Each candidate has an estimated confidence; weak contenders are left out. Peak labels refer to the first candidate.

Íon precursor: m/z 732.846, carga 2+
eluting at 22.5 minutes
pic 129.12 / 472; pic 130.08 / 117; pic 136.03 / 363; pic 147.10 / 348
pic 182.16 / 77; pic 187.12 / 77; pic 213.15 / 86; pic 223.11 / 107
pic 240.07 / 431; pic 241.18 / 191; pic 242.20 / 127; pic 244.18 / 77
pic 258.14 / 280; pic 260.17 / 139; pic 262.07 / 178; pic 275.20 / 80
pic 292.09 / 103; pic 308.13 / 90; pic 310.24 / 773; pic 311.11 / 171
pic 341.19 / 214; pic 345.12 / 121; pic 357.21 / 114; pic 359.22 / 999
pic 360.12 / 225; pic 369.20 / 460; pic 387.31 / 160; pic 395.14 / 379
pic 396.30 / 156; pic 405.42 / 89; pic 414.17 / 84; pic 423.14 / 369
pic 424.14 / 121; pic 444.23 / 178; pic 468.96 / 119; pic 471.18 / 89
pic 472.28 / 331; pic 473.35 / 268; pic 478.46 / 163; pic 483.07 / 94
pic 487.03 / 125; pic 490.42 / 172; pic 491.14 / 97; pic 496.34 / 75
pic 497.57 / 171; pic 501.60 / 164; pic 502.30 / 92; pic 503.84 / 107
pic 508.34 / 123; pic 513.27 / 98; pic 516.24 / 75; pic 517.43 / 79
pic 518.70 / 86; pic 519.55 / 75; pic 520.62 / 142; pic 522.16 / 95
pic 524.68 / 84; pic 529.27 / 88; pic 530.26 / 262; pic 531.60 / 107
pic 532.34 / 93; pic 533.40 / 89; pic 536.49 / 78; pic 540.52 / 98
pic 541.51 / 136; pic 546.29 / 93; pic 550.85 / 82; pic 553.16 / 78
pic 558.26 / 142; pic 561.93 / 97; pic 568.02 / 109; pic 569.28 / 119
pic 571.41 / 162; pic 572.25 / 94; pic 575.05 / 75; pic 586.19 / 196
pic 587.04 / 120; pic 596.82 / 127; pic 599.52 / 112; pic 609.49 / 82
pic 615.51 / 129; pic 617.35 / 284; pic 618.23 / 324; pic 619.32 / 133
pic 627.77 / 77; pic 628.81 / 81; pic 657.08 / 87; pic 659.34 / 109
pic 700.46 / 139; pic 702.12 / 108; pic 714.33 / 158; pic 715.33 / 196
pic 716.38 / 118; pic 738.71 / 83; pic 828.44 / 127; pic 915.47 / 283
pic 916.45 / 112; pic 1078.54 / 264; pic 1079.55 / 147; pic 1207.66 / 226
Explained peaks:
y(1)	147.10
y(2)	262.07
y(3)	359.22
y(4)	472.28
y(5)	571.41
y(6)	700.46
y(7)	828.44
y(8)	915.47
y(9)	1078.54
y(10)	1207.66
b(2)	258.14
y(1)-H2O	129.12
y(2)-H2O	244.18
y(3)-H2O	341.19
b(2)-H2O	240.07
b(3)-H2O	369.20
a(4)	522.16
Imm-Y	136.03
y(3) M+1	360.12
y(8) M+1	916.45
y(9) M+1	1079.55
Peptide call: EQEYSQEVLPDK - very strong, 99%
PTMs: none | Elemental formula: C63H97N15O25 | Calculated mass: 1463.6780 Da | Bond coverage: 10 of 11 | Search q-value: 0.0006 | Observed mass: 1463.677 Da

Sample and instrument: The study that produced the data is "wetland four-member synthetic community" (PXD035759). Cell pellets lysed in SDS/DTT buffer at 60 °C, TCA/acetone precipitation, filter-aided sample preparation with Trypsin/LysC digestion; 2D-LC-MS/MS, label-free, on an Orbitrap instrument. Conditions of this sample: organism: Ruminiclostridium cellulolyticum + Desulfovibrio vulgaris + Methanospirillum hungatei + Methanosaeta concilii; strain: H10 + Hildenborough + JF-1 + GP6; material: cells (quad-culture cell pellet); medium: modified VM medium with 10 g/L cellulose. The digesting enzyme was trypsin. Setup: LTQ Orbitrap Elite, HCD. Expect fragment mass errors of up to 0.5 m/z.